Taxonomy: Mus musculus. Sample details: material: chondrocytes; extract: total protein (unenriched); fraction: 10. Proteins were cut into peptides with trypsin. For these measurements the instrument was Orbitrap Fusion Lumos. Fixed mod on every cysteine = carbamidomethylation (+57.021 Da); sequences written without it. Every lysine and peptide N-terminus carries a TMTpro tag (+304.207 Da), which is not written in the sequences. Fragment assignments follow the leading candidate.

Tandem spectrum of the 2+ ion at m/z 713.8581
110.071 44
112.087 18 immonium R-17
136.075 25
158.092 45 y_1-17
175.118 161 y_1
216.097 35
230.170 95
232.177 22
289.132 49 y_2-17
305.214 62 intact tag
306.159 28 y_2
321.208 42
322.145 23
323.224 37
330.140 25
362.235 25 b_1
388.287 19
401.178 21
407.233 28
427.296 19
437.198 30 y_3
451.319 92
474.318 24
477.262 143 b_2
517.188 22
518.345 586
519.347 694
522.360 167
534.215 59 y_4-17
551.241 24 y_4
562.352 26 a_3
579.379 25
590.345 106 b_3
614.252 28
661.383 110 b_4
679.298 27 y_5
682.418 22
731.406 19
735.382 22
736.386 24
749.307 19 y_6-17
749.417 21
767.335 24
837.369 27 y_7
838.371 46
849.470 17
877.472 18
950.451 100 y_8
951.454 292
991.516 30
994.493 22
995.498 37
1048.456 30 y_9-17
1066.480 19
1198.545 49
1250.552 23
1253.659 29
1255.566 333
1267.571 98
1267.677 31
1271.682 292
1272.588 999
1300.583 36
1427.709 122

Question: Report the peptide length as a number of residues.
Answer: It has 10 residues.

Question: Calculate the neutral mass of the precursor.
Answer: (m/z − 1.00728) × 2 = 1425.702 Da.

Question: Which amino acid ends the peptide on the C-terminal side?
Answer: R, arginine.

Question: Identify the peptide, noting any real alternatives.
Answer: {"GDIASQNMMR": 0.99}

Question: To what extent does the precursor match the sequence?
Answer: Computed m/z 713.8587, giving -0.9 ppm error.